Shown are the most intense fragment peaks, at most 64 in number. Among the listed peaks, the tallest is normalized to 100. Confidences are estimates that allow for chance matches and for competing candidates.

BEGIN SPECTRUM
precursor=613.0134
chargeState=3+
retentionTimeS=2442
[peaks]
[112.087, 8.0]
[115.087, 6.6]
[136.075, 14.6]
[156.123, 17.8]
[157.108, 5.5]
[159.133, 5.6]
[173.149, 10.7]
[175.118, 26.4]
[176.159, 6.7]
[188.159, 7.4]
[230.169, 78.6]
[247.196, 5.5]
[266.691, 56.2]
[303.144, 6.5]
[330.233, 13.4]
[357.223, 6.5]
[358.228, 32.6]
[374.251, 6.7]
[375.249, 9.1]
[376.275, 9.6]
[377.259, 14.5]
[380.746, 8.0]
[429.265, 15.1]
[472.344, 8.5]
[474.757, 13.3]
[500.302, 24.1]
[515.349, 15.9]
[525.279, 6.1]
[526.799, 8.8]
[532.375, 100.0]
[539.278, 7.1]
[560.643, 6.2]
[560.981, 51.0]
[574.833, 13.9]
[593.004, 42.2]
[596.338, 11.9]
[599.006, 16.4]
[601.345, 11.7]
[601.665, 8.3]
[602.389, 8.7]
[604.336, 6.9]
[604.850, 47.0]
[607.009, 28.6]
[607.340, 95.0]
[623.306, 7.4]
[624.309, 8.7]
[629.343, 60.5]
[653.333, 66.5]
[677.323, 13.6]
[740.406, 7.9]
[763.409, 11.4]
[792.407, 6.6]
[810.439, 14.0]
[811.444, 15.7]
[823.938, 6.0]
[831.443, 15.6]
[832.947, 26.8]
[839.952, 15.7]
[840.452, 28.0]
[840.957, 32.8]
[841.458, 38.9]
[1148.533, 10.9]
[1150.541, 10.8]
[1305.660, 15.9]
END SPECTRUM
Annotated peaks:
175.118 y1 +R
532.375 y2 +K(tmt)
266.691 y2++
380.746 y4++ +ID
604.850 y7++ +YRE
740.406 y10++ +AAE
358.228 b1 +(tmt)-Q
429.265 b2 +A
500.302 b3 +A
629.343 b4 +E
792.407 b5 +Y
474.757 b6++ +R
539.278 b7++ +E
1305.660 b9 +ID
653.333 b9++
157.108 y1-H2O
515.349 y2-NH3
596.338 y7-NH3++
330.233 a1
601.345 a4
607.009 prec-H2O+++
607.340 prec-NH3+++
112.087 immonium R-NH3
136.075 immonium Y
230.169 tag ion
Sequence: (tmt)-QAAEYREIDK(tmt)R
P(correct): 0.99
Precursor error: -4.1 ppm; Backbone bonds with an ion: 9 of 10; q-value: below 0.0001; Source protein: Phosphatidylinositol 3-kinase regulatory subunit alpha (Pik3r1, P26450); Neutral mass: 1836.018 Da

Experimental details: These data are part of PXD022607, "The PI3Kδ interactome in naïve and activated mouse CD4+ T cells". The sample is from Mus musculus. Sample details: material: CD4+ T cell blasts; extract: streptavidin affinity purification; mixed: p110δ-AviTag vs control pull-down, unstimulated vs TCR-stimulated. The sample was digested using trypsin. Run on Q Exactive Plus, fragmented with HCD.